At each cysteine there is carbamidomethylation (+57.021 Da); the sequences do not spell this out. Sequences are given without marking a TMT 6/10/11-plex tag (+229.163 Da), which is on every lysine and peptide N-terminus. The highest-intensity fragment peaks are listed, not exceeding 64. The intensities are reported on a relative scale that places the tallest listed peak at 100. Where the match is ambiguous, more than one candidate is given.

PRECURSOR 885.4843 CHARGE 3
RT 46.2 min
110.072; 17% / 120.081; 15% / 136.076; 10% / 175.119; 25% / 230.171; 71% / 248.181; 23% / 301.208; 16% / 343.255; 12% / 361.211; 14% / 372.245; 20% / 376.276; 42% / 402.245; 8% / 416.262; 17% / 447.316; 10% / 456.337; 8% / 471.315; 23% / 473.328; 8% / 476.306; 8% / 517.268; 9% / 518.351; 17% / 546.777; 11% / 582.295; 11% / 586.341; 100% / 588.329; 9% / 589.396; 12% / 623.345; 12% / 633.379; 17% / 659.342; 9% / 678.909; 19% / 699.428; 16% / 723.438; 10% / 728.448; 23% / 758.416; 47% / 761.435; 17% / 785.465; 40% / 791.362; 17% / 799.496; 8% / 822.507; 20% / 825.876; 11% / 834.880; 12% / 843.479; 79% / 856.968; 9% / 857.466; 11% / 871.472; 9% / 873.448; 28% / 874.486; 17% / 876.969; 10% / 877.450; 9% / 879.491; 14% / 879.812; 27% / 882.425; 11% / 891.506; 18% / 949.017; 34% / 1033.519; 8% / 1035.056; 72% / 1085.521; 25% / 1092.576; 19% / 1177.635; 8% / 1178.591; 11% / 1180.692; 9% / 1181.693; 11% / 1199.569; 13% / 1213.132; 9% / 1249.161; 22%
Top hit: AAVN(+0.98)GLWGKVNPDDVGGEALGR (95%)
PTMs: deamidation on N4; Formula: C111[13C]8H190N30[15N]2O36; Theoretical neutral mass: 2653.4230 Da; Mass error: +3.1 ppm; Bond coverage: 13 of 21
Marked peaks:
110.072; 17% (?) / 120.081; 15% (?) / 136.076; 10% (?) / 175.119; 25% (y1) / 230.171; 71% (cleaved tag) / 248.181; 23% (?) / 301.208; 16% (b1) / 343.255; 12% (?) / 361.211; 14% (?) / 372.245; 20% (b2) / 376.276; 42% (?) / 402.245; 8% (?) / 416.262; 17% (y4) / 447.316; 10% (?) / 456.337; 8% (?) / 471.315; 23% (b3) / 473.328; 8% (?) / 476.306; 8% (?) / 517.268; 9% (?) / 518.351; 17% (?) / 546.777; 11% (?) / 582.295; 11% (?) / 586.341; 100% (b4) / 588.329; 9% (?) / 589.396; 12% (?) / 623.345; 12% (?) / 633.379; 17% (?) / 659.342; 9% (y7) / 678.909; 19% (b9 2+) / 699.428; 16% (?) / 723.438; 10% (?) / 728.448; 23% (b10 2+) / 758.416; 47% (y8) / 761.435; 17% (?) / 785.465; 40% (b11 2+) / 791.362; 17% (?) / 799.496; 8% (?) / 822.507; 20% (?) / 825.876; 11% (?) / 834.880; 12% (?) / 843.479; 79% (?) / 856.968; 9% (y15 2+) / 857.466; 11% (y15 2+ isotope) / 871.472; 9% (?) / 873.448; 28% (y9) / 874.486; 17% (?) / 876.969; 10% (?) / 877.450; 9% (?) / 879.491; 14% (parent-H2O 3+) / 879.812; 27% (parent-NH3 3+) / 882.425; 11% (?) / 891.506; 18% (b13 2+) / 949.017; 34% (b14 2+) / 1033.519; 8% (?) / 1035.056; 72% (y18 2+) / 1085.521; 25% (y11) / 1092.576; 19% (y19 2+) / 1177.635; 8% (y21 2+) / 1178.591; 11% (?) / 1180.692; 9% (?) / 1181.693; 11% (?) / 1199.569; 13% (y12) / 1213.132; 9% (?) / 1249.161; 22% (?)

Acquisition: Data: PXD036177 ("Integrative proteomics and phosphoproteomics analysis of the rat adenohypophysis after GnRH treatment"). Sampled organism(s): Rattus norvegicus. The sample: material: adenohypophysis; multiplexed conditions: negative control and GnRH (gonadorelin) treated. Cleaved with trypsin. These are HCD spectra acquired on Q Exactive HF.